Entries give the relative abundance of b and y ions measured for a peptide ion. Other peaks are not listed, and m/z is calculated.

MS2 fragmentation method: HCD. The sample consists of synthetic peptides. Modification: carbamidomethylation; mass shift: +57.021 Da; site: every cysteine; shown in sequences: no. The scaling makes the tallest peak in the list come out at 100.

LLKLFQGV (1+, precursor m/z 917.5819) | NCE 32
227.175 : 12% (b2)
303.166 : 15% (y3)
355.270 : 29% (b3)
450.235 : 8% (y4)
468.354 : 100% (b4)
563.319 : 6% (y5)
615.423 : 48% (b5)
691.414 : 40% (y6)
743.481 : 33% (b6)
800.503 : 10% (b7)
804.498 : 4% (y7)

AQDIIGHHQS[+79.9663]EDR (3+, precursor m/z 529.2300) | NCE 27
175.119 : 9% (y1)
200.103 : 37% (b2)
290.146 : 6% (y2)
315.130 : 24% (b3)
419.188 : 3% (y3)
426.156 : 4% (y6(2+))
428.214 : 7% (b4)
494.685 : 6% (y7(2+))
500.752 : 2% (b9(2+))
523.196 : 29% (y8(2+))
541.298 : 2% (b5)
579.738 : 29% (y9(2+))
636.280 : 28% (y10(2+))
693.794 : 100% (y11(2+))
714.245 : 2% (y5)
757.823 : 2% (y12(2+))
851.304 : 6% (y6)
1045.385 : 3% (y8)

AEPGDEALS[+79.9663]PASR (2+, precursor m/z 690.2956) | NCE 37
175.119 : 35% (y1)
201.087 : 20% (b2)
262.151 : 16% (y2)
333.188 : 8% (y3)
430.241 : 100% (y4)
470.188 : 22% (b5)
590.256 : 9% (y11(2+))
597.239 : 10% (y5)
710.323 : 6% (y6)
781.360 : 9% (y7)

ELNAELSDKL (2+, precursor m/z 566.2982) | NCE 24
132.102 : 18% (y1)
243.134 : 32% (b2)
260.197 : 14% (y2)
357.177 : 13% (b3)
375.224 : 18% (y3)
388.213 : 2% (y7(2+))
428.214 : 12% (b4)
445.235 : 18% (y8(2+))
462.256 : 83% (y4)
500.751 : 10% (b9(2+))
501.777 : 6% (y9(2+))
575.340 : 87% (y5)
670.341 : 7% (b6)
704.383 : 70% (y6)
757.373 : 3% (b7)
775.420 : 53% (y7)
889.463 : 100% (y8)
1000.495 : 6% (b9)
1002.547 : 2% (y9)

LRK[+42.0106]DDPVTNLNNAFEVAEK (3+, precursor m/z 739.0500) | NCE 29
147.113 : 14% (y1)
276.155 : 12% (y2)
335.680 : 15% (b5(2+))
347.193 : 30% (y3)
384.206 : 40% (b6(2+))
433.740 : 16% (b7(2+))
446.261 : 21% (y4)
484.264 : 21% (b8(2+))
541.285 : 15% (b9(2+))
555.325 : 13% (b4)
575.304 : 20% (y5)
597.828 : 28% (b10(2+))
654.849 : 6% (b11(2+))
670.352 : 100% (b5)
675.338 : 6% (y12(2+))
711.870 : 6% (b12(2+))
722.372 : 49% (y6)
747.389 : 11% (b13(2+))
767.405 : 23% (b6)
793.409 : 28% (y7)
866.473 : 62% (b7)
907.452 : 36% (y8)
967.521 : 16% (b8)
1021.495 : 63% (y9)
1081.564 : 27% (b9)
1134.579 : 14% (y10)
1194.648 : 7% (b10)
1248.622 : 11% (y11)
1349.670 : 16% (y12)

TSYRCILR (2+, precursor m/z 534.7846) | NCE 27
175.119 : 100% (y1)
189.087 : 18% (b2)
288.203 : 7% (y2)
334.645 : 3% (b5(2+))
359.213 : 2% (y5(2+))
391.187 : 4% (b6(2+))
401.287 : 5% (y3)
440.745 : 11% (y6(2+))
447.729 : 4% (b7(2+))
484.261 : 8% (y7(2+))
508.251 : 11% (b4)
561.318 : 21% (y4)
668.282 : 3% (b5)
781.366 : 22% (b6)
894.450 : 70% (b7)

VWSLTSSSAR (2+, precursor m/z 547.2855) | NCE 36
175.119 : 9% (y1)
246.156 : 2% (y2)
286.155 : 16% (b2)
333.188 : 2% (y3)
373.187 : 4% (b3)
420.220 : 5% (y4)
507.252 : 14% (y5)
608.300 : 31% (y6)
721.384 : 18% (y7)
808.416 : 100% (y8)
994.495 : 7% (y9)

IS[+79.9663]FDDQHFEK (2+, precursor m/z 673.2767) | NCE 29
147.113 : 66% (y1)
276.155 : 48% (y2)
281.090 : 19% (b2)
402.188 : 20% (y6(2+))
423.224 : 56% (y3)
459.701 : 33% (y7(2+))
533.235 : 28% (y8(2+))
560.283 : 67% (y4)
616.735 : 13% (y9(2+))
688.341 : 52% (y5)
803.368 : 60% (y6)
918.395 : 100% (y7)
1065.464 : 44% (y8)
1232.462 : 9% (y9)

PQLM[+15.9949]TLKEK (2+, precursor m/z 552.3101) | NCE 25
147.113 : 33% (y1)
226.119 : 100% (b2)
276.155 : 28% (y2)
339.203 : 24% (b3)
404.250 : 18% (y3)
414.736 : 2% (b7(2+))
439.754 : 4% (y7(2+))
479.257 : 22% (b8(2+))
486.238 : 12% (b4)
503.784 : 38% (y8(2+))
517.334 : 4% (y4)
587.286 : 5% (b5)
618.382 : 12% (y5)
700.370 : 16% (b6)
765.417 : 23% (y6)
828.465 : 19% (b7)
878.502 : 98% (y7)
957.507 : 21% (b8)
1006.560 : 19% (y8)

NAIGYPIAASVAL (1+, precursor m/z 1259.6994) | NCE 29
186.087 : 14% (b2)
299.171 : 34% (b3)
356.193 : 51% (b4)
519.256 : 74% (b5)
616.309 : 30% (b6)
729.393 : 19% (b7)
741.451 : 100% (y8)
800.430 : 40% (b8)
871.467 : 74% (b9)
904.514 : 12% (y9)
958.499 : 16% (b10)
1128.605 : 20% (b12)

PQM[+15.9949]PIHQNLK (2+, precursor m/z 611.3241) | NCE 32
147.113 : 26% (y1)
226.119 : 95% (b2)
260.197 : 4% (y2)
373.154 : 50% (b3)
374.240 : 11% (y3)
424.708 : 4% (b7(2+))
481.729 : 28% (b8(2+))
498.768 : 9% (y8(2+))
502.298 : 14% (y4)
538.271 : 8% (b9(2+))
562.798 : 3% (y9(2+))
583.291 : 3% (b5)
639.357 : 28% (y5)
720.350 : 4% (b6)
848.408 : 3% (b7)
849.494 : 100% (y7)
996.530 : 30% (y8)